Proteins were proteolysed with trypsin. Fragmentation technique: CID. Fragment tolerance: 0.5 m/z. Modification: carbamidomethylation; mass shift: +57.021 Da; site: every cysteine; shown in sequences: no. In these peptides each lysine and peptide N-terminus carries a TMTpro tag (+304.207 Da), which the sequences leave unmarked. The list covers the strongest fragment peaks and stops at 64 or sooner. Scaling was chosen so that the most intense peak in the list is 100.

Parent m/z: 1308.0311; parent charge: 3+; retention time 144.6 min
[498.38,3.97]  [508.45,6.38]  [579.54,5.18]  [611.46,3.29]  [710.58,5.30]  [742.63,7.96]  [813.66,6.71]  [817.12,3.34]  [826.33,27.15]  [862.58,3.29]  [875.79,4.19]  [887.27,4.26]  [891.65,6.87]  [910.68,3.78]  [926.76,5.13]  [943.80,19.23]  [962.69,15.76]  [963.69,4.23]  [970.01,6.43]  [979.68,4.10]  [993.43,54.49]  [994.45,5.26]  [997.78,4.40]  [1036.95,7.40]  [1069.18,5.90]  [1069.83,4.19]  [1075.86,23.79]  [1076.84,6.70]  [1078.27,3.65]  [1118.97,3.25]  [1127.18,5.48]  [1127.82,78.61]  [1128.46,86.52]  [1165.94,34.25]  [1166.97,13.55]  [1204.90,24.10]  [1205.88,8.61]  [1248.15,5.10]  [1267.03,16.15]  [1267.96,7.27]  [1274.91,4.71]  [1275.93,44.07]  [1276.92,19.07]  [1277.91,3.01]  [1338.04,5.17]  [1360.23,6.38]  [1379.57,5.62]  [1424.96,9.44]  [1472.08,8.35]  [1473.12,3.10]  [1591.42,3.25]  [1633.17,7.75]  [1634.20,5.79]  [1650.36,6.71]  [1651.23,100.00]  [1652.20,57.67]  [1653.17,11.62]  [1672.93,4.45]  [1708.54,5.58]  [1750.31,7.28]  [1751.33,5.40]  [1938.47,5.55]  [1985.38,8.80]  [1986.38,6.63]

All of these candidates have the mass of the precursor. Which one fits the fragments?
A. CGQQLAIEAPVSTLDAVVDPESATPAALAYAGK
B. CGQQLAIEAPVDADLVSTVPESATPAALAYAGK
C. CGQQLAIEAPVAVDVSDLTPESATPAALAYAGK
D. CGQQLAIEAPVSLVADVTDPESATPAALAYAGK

Chosen: B (CGQQLAIEAPVDADLVSTVPESATPAALAYAGK).

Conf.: 0.99
Annotated peaks:
| m/z | ion |
|---|---|
| 508.45 | y2 |
| 579.54 | y3 |
| 742.63 | y4 |
| 813.66 | y5 |
| 826.33 | y14^2+ |
| 875.79 | y15^2+ |
| 891.65 | b5 |
| 926.76 | y6 |
| 943.80 | b15^2+ |
| 962.69 | b6 |
| 963.69 | b6 iso1 |
| 970.01 | y17^2+ |
| 993.43 | b16^2+ |
| 997.78 | y7 |
| 1036.95 | b17^2+ |
| 1075.86 | b7 or y19^2+ |
| 1078.27 | b18-H2O^2+ |
| 1127.82 | b19-H2O^2+ |
| 1165.94 | y9 |
| 1166.97 | y9 iso1 |
| 1204.90 | b8 |
| 1205.88 | b8 iso1 |
| 1267.03 | y10 |
| 1267.96 | y10 iso1 |
| 1275.93 | b9 or y23^2+ |
| 1338.04 | y11 |
| 1360.23 | y25^2+ |
| 1379.57 | b24^2+ |
| 1424.96 | y12 |
| 1472.08 | b11 |
| 1473.12 | b11 iso1 |
| 1633.17 | y14-H2O |
| 1651.23 | y14 |
| 1652.20 | y14 iso1 |
| 1750.31 | y15 |
| 1751.33 | y15 iso1 |
| 1938.47 | y17 |
| 1985.38 | b16 |
| 1986.38 | b16 iso1 |